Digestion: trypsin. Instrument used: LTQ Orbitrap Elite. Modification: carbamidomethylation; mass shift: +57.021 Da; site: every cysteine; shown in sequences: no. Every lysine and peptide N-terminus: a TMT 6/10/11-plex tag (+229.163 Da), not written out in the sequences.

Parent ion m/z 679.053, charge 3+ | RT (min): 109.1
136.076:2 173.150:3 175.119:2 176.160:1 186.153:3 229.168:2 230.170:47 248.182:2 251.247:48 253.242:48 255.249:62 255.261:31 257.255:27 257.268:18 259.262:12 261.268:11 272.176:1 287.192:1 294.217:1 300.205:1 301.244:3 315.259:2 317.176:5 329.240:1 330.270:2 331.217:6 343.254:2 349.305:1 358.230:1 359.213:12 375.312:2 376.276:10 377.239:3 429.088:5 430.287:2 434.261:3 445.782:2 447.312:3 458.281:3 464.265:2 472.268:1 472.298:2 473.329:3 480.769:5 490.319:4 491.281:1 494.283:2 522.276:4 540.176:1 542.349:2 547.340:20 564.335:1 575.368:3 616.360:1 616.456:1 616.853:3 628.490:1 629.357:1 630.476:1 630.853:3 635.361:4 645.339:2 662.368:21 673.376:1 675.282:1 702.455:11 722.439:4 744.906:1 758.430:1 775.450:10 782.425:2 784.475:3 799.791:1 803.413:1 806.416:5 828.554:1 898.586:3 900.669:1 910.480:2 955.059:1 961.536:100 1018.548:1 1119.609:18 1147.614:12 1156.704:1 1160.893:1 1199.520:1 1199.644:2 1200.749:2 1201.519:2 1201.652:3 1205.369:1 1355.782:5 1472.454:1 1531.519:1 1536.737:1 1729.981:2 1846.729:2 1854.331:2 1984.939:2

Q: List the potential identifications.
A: KDGSDWILN[Deamidated]GNK [0.99]

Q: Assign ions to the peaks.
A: [(230.170, "tag ion"), (294.217, "b1(2+)"), (376.276, "y1"), (472.268, "b5-18(2+)"), (490.319, "y2"), (547.340, "y3"), (630.853, "b7(2+)"), (645.339, "y4-17"), (662.368, "y4"), (673.376, "prec-17(3+)"), (702.455, "b2"), (744.906, "b9(2+)"), (758.430, "y5-17"), (775.450, "y5"), (961.536, "b5"), (1147.614, "b6"), (1355.782, "b8-18")]